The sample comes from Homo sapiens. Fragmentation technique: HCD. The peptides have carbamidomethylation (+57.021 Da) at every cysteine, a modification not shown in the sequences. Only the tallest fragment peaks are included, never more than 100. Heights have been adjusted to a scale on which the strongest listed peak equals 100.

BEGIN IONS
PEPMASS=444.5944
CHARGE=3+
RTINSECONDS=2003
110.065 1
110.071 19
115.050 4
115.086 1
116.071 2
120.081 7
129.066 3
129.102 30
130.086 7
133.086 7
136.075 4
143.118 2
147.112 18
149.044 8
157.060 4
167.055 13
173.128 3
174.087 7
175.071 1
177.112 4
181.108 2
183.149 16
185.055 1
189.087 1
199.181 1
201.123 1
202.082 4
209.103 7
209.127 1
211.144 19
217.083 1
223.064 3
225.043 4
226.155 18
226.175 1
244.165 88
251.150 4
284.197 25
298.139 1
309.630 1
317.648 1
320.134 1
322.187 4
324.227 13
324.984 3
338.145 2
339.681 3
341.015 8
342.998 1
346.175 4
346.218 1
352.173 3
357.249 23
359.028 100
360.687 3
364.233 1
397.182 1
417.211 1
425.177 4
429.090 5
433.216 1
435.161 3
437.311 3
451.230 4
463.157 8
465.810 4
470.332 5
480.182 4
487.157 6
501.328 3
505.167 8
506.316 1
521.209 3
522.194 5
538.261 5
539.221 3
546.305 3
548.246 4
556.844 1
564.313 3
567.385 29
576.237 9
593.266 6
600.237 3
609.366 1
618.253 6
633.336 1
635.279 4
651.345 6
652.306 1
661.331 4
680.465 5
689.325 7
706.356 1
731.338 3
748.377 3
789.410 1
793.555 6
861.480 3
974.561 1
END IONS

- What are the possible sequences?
  NSEAHLLPILPK (99%)

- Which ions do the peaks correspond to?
  110.07 (H immonium), 129.10 (y1-H2O), 130.09 (y1-NH3), 147.11 (y1), 174.09 (a2), 185.06 (b2-NH3), 202.08 (b2), 226.16 (y2-H2O), 244.17 (y2), 284.20 (y5++), 317.65 (b6-H2O++), 320.13 (int(EAH-H2O)), 322.19 (int(AHL)), 324.23 (int(LLP)), 338.15 (int(EAH)), 357.25 (y3), 364.23 (int(HLL)), 425.18 (int(SEAH)), 437.31 (int(LLPI)), 451.23 (int(EAHL)), 465.81 (y8++), 470.33 (y4), 501.33 (y9++), 521.21 (b5-H2O), 522.19 (b5-NH3), 539.22 (b5), 556.84 (y10-H2O++), 567.39 (y5), 609.37 (y11++), 635.28 (b6-NH3), 652.31 (b6), 680.47 (y6), 793.56 (y7)

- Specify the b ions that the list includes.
  b2, b5 and b6.